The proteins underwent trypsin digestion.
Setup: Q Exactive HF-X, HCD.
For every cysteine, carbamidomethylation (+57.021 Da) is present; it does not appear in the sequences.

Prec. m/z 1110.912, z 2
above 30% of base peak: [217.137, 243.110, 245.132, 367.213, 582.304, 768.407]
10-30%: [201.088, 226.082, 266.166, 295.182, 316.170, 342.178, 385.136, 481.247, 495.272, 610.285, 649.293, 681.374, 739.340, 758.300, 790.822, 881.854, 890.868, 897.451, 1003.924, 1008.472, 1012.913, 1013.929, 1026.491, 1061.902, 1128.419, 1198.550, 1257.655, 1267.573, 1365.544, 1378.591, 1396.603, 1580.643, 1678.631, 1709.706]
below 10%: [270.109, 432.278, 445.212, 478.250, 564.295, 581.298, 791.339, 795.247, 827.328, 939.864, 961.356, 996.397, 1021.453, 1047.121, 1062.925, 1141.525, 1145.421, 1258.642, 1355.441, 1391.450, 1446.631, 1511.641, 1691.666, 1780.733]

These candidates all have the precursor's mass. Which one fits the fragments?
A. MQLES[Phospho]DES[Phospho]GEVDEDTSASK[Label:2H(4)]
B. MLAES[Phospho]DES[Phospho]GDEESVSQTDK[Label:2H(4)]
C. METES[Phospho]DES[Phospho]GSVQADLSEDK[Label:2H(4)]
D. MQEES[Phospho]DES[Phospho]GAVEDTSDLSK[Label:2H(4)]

Select B (MLAES[Phospho]DES[Phospho]GDEESVSQTDK[Label:2H(4)]).

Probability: 99%
Assigned peaks:
ion	m/z
int(AE)	201.09
a2	217.14
b2	245.13
y2	266.17
b3	316.17
y3	367.21
b4	445.21
y4-NH3	478.25
y4	495.27
y5-H2O	564.30
y5	582.30
y6	681.37
b7-H3PO4	758.30
y7	768.41
y8	897.45
y17-H3PO4^2+	939.86
y18-H3PO4^2+	996.40
y9-H2O	1008.47
y9	1026.49
y10	1141.53
y11	1198.55
y12-H3PO4	1267.57
b12-H3PO4	1355.44
y12	1365.54
y13-H3PO4	1396.60
y14-H3PO4	1511.64
y15-H3PO4	1678.63